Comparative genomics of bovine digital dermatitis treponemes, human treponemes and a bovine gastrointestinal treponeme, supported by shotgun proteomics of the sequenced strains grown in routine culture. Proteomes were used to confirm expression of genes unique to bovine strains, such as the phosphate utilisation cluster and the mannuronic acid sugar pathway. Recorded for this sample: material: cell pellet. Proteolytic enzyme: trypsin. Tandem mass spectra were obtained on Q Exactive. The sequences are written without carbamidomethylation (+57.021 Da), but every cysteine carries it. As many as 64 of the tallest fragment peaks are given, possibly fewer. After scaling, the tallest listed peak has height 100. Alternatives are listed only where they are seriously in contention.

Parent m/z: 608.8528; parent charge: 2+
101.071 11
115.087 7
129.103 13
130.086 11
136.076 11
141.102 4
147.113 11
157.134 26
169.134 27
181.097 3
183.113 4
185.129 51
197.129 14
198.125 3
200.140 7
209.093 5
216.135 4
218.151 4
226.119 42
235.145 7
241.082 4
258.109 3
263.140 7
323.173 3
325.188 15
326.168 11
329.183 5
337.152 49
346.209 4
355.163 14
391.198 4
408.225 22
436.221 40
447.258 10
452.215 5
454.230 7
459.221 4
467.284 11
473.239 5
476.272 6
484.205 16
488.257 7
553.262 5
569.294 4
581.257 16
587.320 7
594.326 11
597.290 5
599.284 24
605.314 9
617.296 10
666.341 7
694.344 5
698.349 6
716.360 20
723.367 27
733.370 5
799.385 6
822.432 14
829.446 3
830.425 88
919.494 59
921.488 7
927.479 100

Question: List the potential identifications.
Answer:
* IALPVEFTQAK (99%)

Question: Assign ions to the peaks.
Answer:
  101.07 Imm-Q
  129.10 y1-H2O
  130.09 y1-NH3
  147.11 y1
  157.13 a2
  185.13 b2
  200.14 y2-H2O
  218.15 y2
  329.18 y3-NH3
  346.21 y3
  447.26 y4
  473.24 int. PVEF
  594.33 y5
  723.37 y6
  822.43 y7
  919.49 y8

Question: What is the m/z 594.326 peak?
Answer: m/z 594.326 is identified as y5, representing the last 5 residues (FTQAK), charge 1+.